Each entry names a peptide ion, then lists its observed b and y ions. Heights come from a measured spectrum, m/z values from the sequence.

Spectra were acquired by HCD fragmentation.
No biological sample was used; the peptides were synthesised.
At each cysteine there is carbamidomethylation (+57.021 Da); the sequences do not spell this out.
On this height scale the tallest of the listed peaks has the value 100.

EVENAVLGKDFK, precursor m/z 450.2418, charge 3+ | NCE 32
147.113:39 [y1],
229.118:8 [b2],
294.181:54 [y2],
297.666:10 [y5^2],
354.208:20 [y6^2],
358.161:2 [b3],
403.742:9 [y7^2],
409.208:28 [y3],
439.261:8 [y8^2],
496.282:10 [y9^2],
537.303:13 [y4],
543.241:3 [b5],
560.803:8 [y10^2],
594.325:84 [y5],
707.409:100 [y6],
806.477:26 [y7],
877.514:14 [y8]

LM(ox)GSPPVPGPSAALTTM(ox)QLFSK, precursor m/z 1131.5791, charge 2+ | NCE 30
147.113:2 [y1],
234.145:8 [y2],
261.127:9 [b2],
318.148:4 [b3],
381.213:14 [y3],
405.180:18 [b4],
494.297:4 [y4],
502.233:5 [b5],
599.286:3 [b6],
622.356:3 [y5],
698.354:60 [b7],
705.869:1 [y13^2],
769.391:3 [y6],
782.906:15 [y15^2],
795.407:2 [b8],
852.428:3 [b9],
870.439:5 [y7],
880.966:1 [y17^2],
929.493:100 [y18^2],
971.487:6 [y8],
1084.571:4 [y9],
1155.608:4 [y10],
1226.645:2 [y11],
1410.730:5 [y13],
1467.751:4 [y14],
1564.804:68 [y15],
1663.872:2 [y16],
1760.925:5 [y17]

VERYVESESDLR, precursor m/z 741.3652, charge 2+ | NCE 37
175.119:19 [y1],
229.118:6 [b2],
288.203:100 [y2],
385.219:7 [b3],
403.230:1 [y3],
490.262:4 [y4],
540.254:1 [b9^2],
548.283:2 [b4],
597.767:1 [b10^2],
619.305:1 [y5],
627.310:4 [y10^2],
647.351:2 [b5],
691.831:1 [y11^2],
706.337:7 [y6],
776.394:7 [b6],
835.379:7 [y7],
863.426:2 [b7],
934.448:6 [y8],
992.468:4 [b8],
1079.500:2 [b9],
1097.511:8 [y9],
1194.527:41 [b10],
1307.611:1 [b11]

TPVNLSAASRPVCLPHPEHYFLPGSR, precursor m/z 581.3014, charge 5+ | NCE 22
175.119:1 [y1],
199.108:8 [b2],
208.616:37 [y4^2],
265.158:4 [y5^2],
298.176:3 [b3],
319.172:4 [y3],
412.219:3 [b4],
416.225:100 [y4],
420.224:6 [y7^2],
479.574:2 [y12^3],
488.754:1 [y8^2],
499.275:1 [b10^2],
517.269:2 [y13^3],
525.303:2 [b5],
529.309:20 [y5],
567.635:3 [b16^3],
601.801:4 [y10^2],
676.378:10 [y6],
677.351:13 [b13^2],
688.686:31 [b19^3],
718.857:2 [y12^2],
743.041:18 [b20^3],
764.388:5 [y20^3],
792.064:25 [b21^3],
793.399:11 [y21^3],
829.758:9 [b22^3],
831.094:4 [y22^3]

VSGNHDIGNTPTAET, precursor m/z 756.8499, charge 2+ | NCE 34
120.066:26 [y1],
187.108:11 [b2],
249.108:11 [y2],
320.145:5 [y3],
421.193:6 [y4],
495.231:24 [b5],
498.231:29 [b10^2],
518.246:59 [y5],
546.757:11 [b11^2],
597.281:7 [b12^2],
610.258:75 [b6],
619.293:10 [y6],
723.342:73 [b7],
780.363:25 [b8],
894.406:89 [b9],
995.454:100 [b10],
1264.592:8 [b13]

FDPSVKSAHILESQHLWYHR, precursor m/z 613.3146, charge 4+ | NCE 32
175.119:26 [y1],
263.103:38 [b2],
312.178:8 [y2],
387.706:7 [y5^2],
399.221:4 [b11^3],
456.235:9 [y6^2],
475.241:23 [y3],
485.243:5 [b9^2],
540.279:9 [y12^3],
563.781:13 [y8^2],
597.313:8 [b16^3],
628.302:12 [y9^2],
635.667:14 [y15^3],
659.339:7 [b17^3],
661.320:55 [y4],
668.690:11 [y16^3],
684.844:40 [y10^2],
697.701:25 [y17^3],
706.364:5 [b13^2],
730.052:100 [y18^3],
741.386:34 [y11^2],
768.394:10 [y19^3],
774.405:28 [y5],
809.916:10 [y12^2],
888.950:16 [y14^2],
911.464:12 [y6],
952.998:13 [y15^2],
1002.532:4 [y16^2],
1368.681:4 [y10]

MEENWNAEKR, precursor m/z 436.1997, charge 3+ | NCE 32
175.119:61 [y1],
252.150:6 [y4^2],
261.090:24 [b2],
303.214:61 [y2],
309.172:5 [y5^2],
390.133:6 [b3],
402.212:24 [y6^2],
432.257:37 [y3],
459.233:26 [y7^2],
503.294:74 [y4],
504.176:4 [b4],
523.754:29 [y8^2],
588.276:25 [y9^2],
617.337:100 [y5],
803.416:41 [y6],
917.459:24 [y7]

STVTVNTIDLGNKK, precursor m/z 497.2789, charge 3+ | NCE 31
147.113:8 [y1],
189.087:51 [b2],
275.208:6 [y2],
280.182:7 [y5^2],
337.695:2 [y6^2],
389.203:4 [b4],
389.251:5 [y3],
394.237:1 [y7^2],
444.761:6 [y8^2],
446.272:29 [y4],
501.783:37 [y9^2],
551.317:35 [y10^2],
559.356:44 [y5],
601.841:63 [y11^2],
651.375:45 [y12^2],
674.383:100 [y6],
701.899:1 [y13^2],
703.362:4 [b7],
787.467:34 [y7],
888.515:36 [y8],
1002.558:71 [y9],
1101.626:19 [y10],
1202.674:4 [y11]